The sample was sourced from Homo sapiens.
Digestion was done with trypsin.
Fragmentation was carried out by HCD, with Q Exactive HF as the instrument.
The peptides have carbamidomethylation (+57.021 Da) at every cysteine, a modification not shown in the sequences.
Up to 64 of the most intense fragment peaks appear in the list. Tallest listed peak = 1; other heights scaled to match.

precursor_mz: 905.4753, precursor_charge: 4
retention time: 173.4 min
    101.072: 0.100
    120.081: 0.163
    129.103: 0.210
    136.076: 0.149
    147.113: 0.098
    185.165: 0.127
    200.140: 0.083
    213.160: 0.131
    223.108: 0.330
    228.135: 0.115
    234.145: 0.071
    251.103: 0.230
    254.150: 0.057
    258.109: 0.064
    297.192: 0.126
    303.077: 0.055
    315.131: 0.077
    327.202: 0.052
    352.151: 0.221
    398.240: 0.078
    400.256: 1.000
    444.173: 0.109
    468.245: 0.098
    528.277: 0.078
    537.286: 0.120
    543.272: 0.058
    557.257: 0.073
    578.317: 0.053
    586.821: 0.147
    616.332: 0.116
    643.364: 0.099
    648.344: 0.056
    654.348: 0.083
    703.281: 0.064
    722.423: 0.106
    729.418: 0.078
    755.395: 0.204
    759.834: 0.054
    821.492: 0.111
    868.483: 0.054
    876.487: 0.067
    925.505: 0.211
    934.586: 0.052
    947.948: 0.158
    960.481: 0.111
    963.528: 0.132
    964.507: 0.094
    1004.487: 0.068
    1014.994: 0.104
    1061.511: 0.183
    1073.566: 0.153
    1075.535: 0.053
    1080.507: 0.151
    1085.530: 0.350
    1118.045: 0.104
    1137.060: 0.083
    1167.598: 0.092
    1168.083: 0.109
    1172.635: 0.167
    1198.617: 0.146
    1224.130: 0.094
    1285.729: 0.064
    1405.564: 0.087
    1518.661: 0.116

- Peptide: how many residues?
  It has 33 residues.

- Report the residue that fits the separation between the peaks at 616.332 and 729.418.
  The distance between the peaks is 113.086, which fits the residue mass of leucine or isoleucine (L/I), 113.084.

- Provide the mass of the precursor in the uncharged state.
  Multiplying (m/z − 1.00728) by 4 gives a neutral mass of 3617.872 Da.

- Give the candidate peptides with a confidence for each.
  SYTPAKPSQLVIVINIYSSEHDNVSFITDPGVK
ID confidence: 0.99

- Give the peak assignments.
  147.11 is y1 +K | 400.26 is y4 +PGV | 616.33 is y6 +TD | 729.42 is y7 +I | 876.49 is y8 +F | 947.95 is y17^2 | 1004.49 is y18^2 +I | 1061.51 is y19^2 +N | 1118.05 is y20^2 +I | 1167.60 is y21^2 +V | 1224.13 is y22^2 +I | 251.10 is b2 +SY | 352.15 is b3 +T | 960.48 is b9 | 1073.57 is b10 +L | 537.29 is b10^2 | 1172.64 is b11 +V | 586.82 is b11^2 | 1285.73 is b12 +I | 643.36 is b12^2 | 129.10 is y1-H2O | 528.28 is b10-H2O^2 | 223.11 is a2 | 185.17 is int(LV-CO) | 200.14 is int(AK) | 213.16 is int(LV) | 228.14 is int(IN) | 254.15 is int(PGV) | 297.19 is int(PAK) | 327.20 is int(VIN) | 398.24 is int(TPAK) | 101.07 is imm Q | 120.08 is imm F | 136.08 is imm Y
Probable co-eluting peptide: ADQELMTYSHDNIICGITSVSFSK (3+, m/z 906.09): 234.15 is y2 | 315.13 is b3 | 444.17 is b4 | 468.25 is y4 | 557.26 is b5 | 654.35 is y6 | 755.40 is y7 | 868.48 is y8 | 925.51 is y9 | 1085.53 is y10 | 1198.62 is y11 | 1405.56 is b12 | 1518.66 is b13